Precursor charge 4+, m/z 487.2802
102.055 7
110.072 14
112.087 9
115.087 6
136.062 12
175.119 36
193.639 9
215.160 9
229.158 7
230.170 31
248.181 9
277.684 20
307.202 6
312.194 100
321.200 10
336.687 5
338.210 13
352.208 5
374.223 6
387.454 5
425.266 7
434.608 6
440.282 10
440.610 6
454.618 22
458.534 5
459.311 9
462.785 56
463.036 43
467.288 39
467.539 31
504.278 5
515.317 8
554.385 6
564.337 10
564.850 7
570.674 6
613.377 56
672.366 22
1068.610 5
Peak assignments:
175.119,y1 +R
504.278,y4 +SLE
672.366,y6 +PA
336.687,y6²⁺
515.317,y7²⁺ +K(+229.16)
564.850,y8²⁺ +V
613.377,y9²⁺ +P
193.639,b1²⁺ +(+229.16)-R
229.158,b2²⁺ +A
277.684,b3²⁺ +P
440.282,b2-NH3
312.194,b4-H3PO4²⁺
462.785,p-H3PO4⁴⁺
554.385,PVK(+229.16) internal
102.055,Imm-E
112.087,Imm-R-NH3
230.170,cleaved tag
463.036,p-H3PO4⁴⁺ 13C
Peptide call: (+229.16)-RAPS(+79.97)PVK(+229.16)PASLER - 0.99
Calculated monoisotopic mass: 1945.0916 Da
Error: +0.1 ppm
Intensity explained: 65%
Cleavages seen: 9 of 12
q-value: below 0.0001
From protein: SH3 and multiple ankyrin repeat domains protein 3 (Shank3, Q4ACU6)
Position in protein: 1574-1586
Observed mass: 1945.092 Da

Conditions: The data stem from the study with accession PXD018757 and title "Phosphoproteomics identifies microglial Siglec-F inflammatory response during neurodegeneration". The sample was sourced from Mus musculus. Sample details: method: TMT labelled, phosphopeptide enrichment, LC-MS/MS. Digestion of the proteins employed trypsin. For these spectra the fragmentation method was HCD.